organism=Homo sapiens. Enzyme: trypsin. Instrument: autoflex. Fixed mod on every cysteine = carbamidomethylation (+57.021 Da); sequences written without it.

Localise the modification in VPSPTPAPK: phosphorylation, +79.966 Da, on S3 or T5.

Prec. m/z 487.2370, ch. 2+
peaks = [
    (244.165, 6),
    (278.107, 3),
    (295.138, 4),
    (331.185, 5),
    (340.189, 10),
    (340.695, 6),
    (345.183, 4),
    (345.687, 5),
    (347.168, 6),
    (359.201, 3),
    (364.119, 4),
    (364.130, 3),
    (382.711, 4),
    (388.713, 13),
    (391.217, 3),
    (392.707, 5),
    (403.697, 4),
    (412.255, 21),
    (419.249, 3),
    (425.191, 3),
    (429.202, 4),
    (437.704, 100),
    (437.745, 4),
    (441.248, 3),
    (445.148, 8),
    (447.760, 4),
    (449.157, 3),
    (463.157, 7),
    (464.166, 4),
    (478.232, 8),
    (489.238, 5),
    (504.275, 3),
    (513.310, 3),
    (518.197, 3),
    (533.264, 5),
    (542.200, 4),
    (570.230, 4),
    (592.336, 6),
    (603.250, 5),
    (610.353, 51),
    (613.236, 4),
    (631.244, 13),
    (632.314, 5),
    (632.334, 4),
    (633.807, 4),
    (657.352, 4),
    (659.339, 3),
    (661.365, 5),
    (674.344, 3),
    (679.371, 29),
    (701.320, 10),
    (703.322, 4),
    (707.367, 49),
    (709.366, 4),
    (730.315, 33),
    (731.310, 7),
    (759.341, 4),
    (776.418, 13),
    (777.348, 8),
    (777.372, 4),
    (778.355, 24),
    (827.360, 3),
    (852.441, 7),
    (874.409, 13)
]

Site assignment: S3 (VPS[Phospho]PTPAPK). Fits S3, not T5: b3 at 364.130, y5 at 513.310 and y6 at 610.353.

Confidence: 99%
Fragment annotation: 244.165 is y2, 340.189 is y7-H3PO4 2+, 364.130 is b3, 388.713 is y8-H3PO4 2+, 412.255 is y4, 429.202 is y8-NH3 2+, 437.704 is y8 2+, 463.157 is int(PS[Phospho]PT), 478.232 is precursor-H2O 2+, 513.310 is y5, 592.336 is y6-H2O, 610.353 is y6, 631.244 is int(PS[Phospho]PTPA), 632.334 is b7-H3PO4, 679.371 is y7-H3PO4, 730.315 is b7, 759.341 is y7-H2O, 776.418 is y8-H3PO4, 777.348 is y7, 827.360 is b8, 874.409 is y8